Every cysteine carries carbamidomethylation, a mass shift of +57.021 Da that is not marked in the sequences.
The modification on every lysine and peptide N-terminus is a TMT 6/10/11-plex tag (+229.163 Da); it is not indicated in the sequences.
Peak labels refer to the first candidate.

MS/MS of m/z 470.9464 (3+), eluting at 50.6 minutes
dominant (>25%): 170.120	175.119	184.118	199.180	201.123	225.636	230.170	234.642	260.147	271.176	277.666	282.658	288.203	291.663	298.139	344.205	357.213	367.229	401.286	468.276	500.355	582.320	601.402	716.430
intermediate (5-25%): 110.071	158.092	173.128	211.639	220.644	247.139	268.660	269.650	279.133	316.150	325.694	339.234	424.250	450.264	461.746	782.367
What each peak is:
y1 +R: 175.119
y2 +I: 288.203
y3 +I: 401.286
y4 +V: 500.355
y5 +T: 601.402
y6 +D: 716.430
b1 +H: 367.229
b1²⁺: 184.118
b2 +T: 468.276
b2²⁺: 234.642
b3 +N: 582.320
b3²⁺: 291.663
y1-NH3: 158.092
y2-NH3: 271.176
b2-H2O: 450.264
b2-H2O²⁺: 225.636
b3-H2O²⁺: 282.658
a1: 339.234
TV-CO internal: 173.128
TV internal: 201.123
DTV-H2O internal: 298.139
DTV internal: 316.150
immonium H: 110.071
intact tag: 230.170
Proposed sequence: HTNIDTVIIR
Match confidence: 99%
Elemental formula: C59[13C]4H108N17[15N]O18 | Matched intensity: 72% | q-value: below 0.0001 | Protein: Isocitric dehydrogenase subunit beta (Idh3b, Q9VD58) | Protein positions: 144-153 | Neutral mass: 1409.817 Da | Order not shown by the fragments: none

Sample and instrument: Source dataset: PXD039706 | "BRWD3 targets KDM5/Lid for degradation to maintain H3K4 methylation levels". Species of origin: Drosophila melanogaster. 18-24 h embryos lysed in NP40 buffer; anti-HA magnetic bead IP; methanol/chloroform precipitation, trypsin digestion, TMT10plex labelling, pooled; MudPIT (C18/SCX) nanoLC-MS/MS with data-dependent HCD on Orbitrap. The sample: material: embryos; time: 18-24 h after egg laying; extract: anti-HA immunoprecipitation; mixed conditions: BRWD3-HA IP and Oregon-R control IP, 3 replicates each. The protease used was trypsin. Peptides were fragmented with HCD and the spectra were recorded on Orbitrap Fusion.